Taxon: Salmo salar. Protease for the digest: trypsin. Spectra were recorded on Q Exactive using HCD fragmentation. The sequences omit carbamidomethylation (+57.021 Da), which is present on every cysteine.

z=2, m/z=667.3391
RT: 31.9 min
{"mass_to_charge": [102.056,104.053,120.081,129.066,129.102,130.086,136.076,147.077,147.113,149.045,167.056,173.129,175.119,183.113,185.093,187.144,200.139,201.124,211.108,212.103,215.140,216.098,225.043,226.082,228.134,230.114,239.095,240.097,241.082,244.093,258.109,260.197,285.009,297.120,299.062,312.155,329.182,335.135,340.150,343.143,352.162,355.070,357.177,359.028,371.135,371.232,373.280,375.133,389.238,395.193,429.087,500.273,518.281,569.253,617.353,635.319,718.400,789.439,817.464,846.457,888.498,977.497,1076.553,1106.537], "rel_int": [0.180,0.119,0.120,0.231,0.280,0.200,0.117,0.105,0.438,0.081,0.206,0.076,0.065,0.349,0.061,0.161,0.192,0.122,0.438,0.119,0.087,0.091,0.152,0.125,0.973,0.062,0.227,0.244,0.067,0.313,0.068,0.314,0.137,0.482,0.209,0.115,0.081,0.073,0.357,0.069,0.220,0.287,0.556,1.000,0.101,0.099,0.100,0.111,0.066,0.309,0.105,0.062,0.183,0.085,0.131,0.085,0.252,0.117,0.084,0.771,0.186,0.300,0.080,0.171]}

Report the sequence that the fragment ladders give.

The precursor sits at m/z 667.3391 with charge 2+, so the neutral mass is 1332.664 Da.

y ions in order from the C-terminus, measured from water plus a proton (19.018):
y1 147.113: +128.095 = K
y2 260.197: +113.084 = L/I
y3 389.238: +129.041 = E
y4 518.281: +129.043 = E
y5 617.353: +99.072 = V
y6 718.400: +101.047 = T
y7 789.439: +71.039 = A
y8 846.457: +57.018 = G
y9 977.497: +131.040 = M
y10 1106.537: +129.040 = E
What is left from the last y ion to MH+: 227.13 = a gap, perhaps A + R, or L/I + N, or Q + V

The b-ion series, read from the N-terminus, with a start of 1.007 (one proton):
b2 228.134: +227.127 = a gap, perhaps A + R, or L/I + N, or Q + V
b3 357.177: +129.043 = E

These steps get as far as {227.127}EMGATVEELK, leaving the gaps open. I and L are not distinguished.

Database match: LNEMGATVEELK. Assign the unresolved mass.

- LN: calculated 227.127, observed 227.127
Whole peptide: calculated 1332.660 Da, measured 1332.664.

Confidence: secure, 99%
Fragment ions:
228.134	b2
846.457	y8
357.177	b3
147.113	y1
211.108	b2-NH3
340.150	b3-NH3
183.113	int(TV-H2O)
260.197	y2
244.093	int(NE)
977.497	y9
129.102	y1-H2O
718.400	y6
129.066	int(GA)
130.086	y1-NH3
200.139	a2
518.281	y4
102.056	imm. E
1106.537	y10
617.353	y5
226.082	int(NE-H2O)
201.124	int(TV)
212.103	int(GAT-H2O)
104.053	imm. M
789.439	y7
375.133	int(NEM)
371.232	y3-H2O
216.098	int(NE-CO)
329.182	a3
173.129	int(TV-CO)
389.238	y3
500.273	y4-H2O
230.114	int(GAT)